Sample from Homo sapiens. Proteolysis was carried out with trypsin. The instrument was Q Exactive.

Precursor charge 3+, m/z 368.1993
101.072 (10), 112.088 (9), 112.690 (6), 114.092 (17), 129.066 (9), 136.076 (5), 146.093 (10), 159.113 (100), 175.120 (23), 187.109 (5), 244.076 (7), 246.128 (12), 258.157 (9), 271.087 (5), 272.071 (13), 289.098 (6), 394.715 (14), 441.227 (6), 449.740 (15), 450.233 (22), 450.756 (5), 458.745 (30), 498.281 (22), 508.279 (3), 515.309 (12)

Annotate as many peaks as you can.
101.072: immonium Q
112.088: immonium R-NH3
159.113: a2
175.120: y1
187.109: b2
258.157: y4²⁺
289.098: int. QC(+57.02)
394.715: y6²⁺
449.740: y7-H2O²⁺
450.233: y7-NH3²⁺
458.745: y7²⁺
498.281: y4-NH3
508.279: y8²⁺
515.309: y4

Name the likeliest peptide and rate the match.
SVQC(+57.02)LPSRR
Probability correct: 0.99

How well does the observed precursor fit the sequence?
m/z (calc) = 368.1977; error = +4.3 ppm.

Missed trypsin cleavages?
Yes: after R8 (1 in all).

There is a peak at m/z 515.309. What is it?
The peak at m/z 515.309 belongs to y4, i.e. the last 4 residues (PSRR), charge 1+.

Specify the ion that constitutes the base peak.
Ion a2 is the peak at m/z 159.113: the first 2 residues (SV), charge 1+, minus CO.